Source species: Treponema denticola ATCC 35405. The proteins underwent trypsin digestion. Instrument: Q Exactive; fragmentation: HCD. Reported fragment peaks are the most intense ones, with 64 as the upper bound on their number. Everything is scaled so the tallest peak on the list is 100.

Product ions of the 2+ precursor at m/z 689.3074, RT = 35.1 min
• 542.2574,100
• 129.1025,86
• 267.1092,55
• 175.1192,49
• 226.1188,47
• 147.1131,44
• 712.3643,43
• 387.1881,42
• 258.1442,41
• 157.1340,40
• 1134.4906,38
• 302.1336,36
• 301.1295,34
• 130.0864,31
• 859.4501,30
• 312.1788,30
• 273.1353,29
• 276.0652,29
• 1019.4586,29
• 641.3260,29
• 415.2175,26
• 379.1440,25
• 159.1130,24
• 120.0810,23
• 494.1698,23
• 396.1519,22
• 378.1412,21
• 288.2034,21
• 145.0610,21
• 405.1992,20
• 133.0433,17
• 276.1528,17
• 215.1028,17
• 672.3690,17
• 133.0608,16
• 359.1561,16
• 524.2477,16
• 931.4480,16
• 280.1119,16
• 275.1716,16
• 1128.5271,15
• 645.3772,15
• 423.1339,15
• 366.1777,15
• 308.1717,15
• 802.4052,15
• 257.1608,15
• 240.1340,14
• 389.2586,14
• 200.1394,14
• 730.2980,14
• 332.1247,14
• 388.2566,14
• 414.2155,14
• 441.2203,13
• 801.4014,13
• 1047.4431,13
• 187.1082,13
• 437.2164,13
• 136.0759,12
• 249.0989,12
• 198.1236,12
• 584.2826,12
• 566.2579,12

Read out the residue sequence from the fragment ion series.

The precursor at m/z 689.3074, charge 2+, has a neutral mass of 1376.600 Da.

y series from the C-terminal end, starting value H2O + H+ (19.018):
y1 147.1131: +128.0953 = K
y2 276.1528: +129.0397 = E
y3 405.1992: +129.0464 = E
y4 542.2574: +137.0582 = H
y5 641.3260: +99.0686 = V
y6 712.3643: +71.0383 = A
y8 1019.4586: +307.0943 = possibly C(+57.02) + F
y9 1134.4906: +115.0320 = D
The gap from the last y ion to the whole peptide (MH+) is 243.12, which corresponds to possibly D + K, or G + W, or R + S

Stepping through the b ions from the N-terminus, beginning from a proton (1.007):
b2 145.0610: +144.0537 = possibly G + S
b4 359.1561: +214.0951 = possibly D + V

Joining the ladders at b 145.0610 and y 1134.4906: 99.06 = V

The steps fix (144.0537 Da)VD(307.0943 Da)AVHEEK, where a mass stands for residues that they leave open.

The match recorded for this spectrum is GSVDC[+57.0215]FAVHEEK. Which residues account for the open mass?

- GS: calculated 144.053, observed 144.0537
- C[+57.0215]F: calculated 307.099, observed 307.0943
The peptide's calculated mass is 1376.603 Da.

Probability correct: 0.99
What each peak is:
- y1, 147.1131
- y2, 276.1528
- y3, 405.1992
- y4, 542.2574
- y5, 641.3260
- y6, 712.3643
- y8, 1019.4586
- y9, 1134.4906
- b2, 145.0610
- b4, 359.1561
- y1-H2O, 129.1025
- y1-NH3, 130.0864
- y2-H2O, 258.1442
- y3-H2O, 387.1881
- y4-H2O, 524.2477
- b3-H2O, 226.1188
- internal SVD, 302.1336
- internal AVH, 308.1717
- internal VHE, 366.1777
- internal HEE-H2O, 378.1412
- internal C[+57.0215]FA, 379.1440
- internal HEE, 396.1519
- internal DC[+57.0215]F, 423.1339
- internal AVHE, 437.2164
- internal DC[+57.0215]FA, 494.1698
- imm F, 120.0810
- imm C(cam), 133.0433